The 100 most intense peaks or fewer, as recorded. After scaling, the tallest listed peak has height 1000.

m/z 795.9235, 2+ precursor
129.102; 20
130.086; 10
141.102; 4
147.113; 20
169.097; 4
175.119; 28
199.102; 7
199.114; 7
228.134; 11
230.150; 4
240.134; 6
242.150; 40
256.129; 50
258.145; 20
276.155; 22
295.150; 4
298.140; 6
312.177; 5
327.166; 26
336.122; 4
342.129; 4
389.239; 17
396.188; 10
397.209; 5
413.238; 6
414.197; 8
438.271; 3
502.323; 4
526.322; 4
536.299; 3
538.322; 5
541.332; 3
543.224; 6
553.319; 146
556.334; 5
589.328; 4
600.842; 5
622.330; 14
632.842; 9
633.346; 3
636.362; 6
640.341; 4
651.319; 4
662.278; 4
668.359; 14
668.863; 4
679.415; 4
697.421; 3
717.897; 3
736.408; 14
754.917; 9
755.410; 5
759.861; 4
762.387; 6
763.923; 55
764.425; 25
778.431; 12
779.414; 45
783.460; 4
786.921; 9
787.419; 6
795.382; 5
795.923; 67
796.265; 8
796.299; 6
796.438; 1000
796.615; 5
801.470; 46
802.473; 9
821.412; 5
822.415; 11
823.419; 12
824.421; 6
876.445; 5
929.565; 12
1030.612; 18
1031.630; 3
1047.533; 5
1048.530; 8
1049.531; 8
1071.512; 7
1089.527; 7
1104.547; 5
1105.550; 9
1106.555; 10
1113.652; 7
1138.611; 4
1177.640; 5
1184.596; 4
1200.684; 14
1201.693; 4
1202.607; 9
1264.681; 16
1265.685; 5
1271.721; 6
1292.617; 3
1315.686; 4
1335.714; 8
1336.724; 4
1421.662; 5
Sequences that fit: {"[+27.9949]-QVASM[+15.9949]TKPTTIIEK": "high"}
Monoisotopic mass: 1589.8335 Da | Intensity explained: 30% | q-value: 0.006 | Protein match: Fatty acid-binding protein, heart (FABP3, P05413) | Protein's organism: Homo sapiens | Precursor neutral mass: 1589.832 Da
Ion assignments:
129.10: y1-H2O
130.09: y1-NH3
147.11: y1
228.13: a2
256.13: b2
258.15: y2-H2O
276.16: y2
327.17: b3
336.12: internal SM[+15.9949]T
389.24: y3
396.19: b4-H2O
413.24: internal PTTI
414.20: b4
502.32: y4
526.32: internal PTTII
543.22: b5-H2O
589.33: y10 2+
600.84: y11-CH4SO 2+
632.84: y11 2+
633.35: y11 2+ 13C
636.36: y12-CH4SO 2+
662.28: b6
668.36: y12 2+
668.86: y12 2+ 13C
717.90: y13 2+
763.92: prec-CH4SO 2+
764.43: prec-CH4SO 2+ 13C
783.46: y7-H2O
786.92: prec-H2O 2+
787.42: prec-H2O 2+ 13C
795.92: prec 2+
801.47: y7
802.47: y7 13C
929.57: y8
1030.61: y9
1071.51: b10-H2O
1089.53: b10
1113.65: y10-CH4SO
1138.61: b11-CH4SO
1177.64: y10
1184.60: b11-H2O
1200.68: y11-CH4SO
1201.69: y11-CH4SO 13C
1202.61: b11
1264.68: y11
1265.69: y11 13C
1271.72: y12-CH4SO
1315.69: b12
1335.71: y12
1336.72: y12 13C

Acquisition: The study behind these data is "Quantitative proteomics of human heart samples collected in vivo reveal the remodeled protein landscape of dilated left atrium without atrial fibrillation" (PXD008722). This sample is of Homo sapiens origin. Proteolysis was carried out with trypsin. Acquisition: HCD on Q Exactive.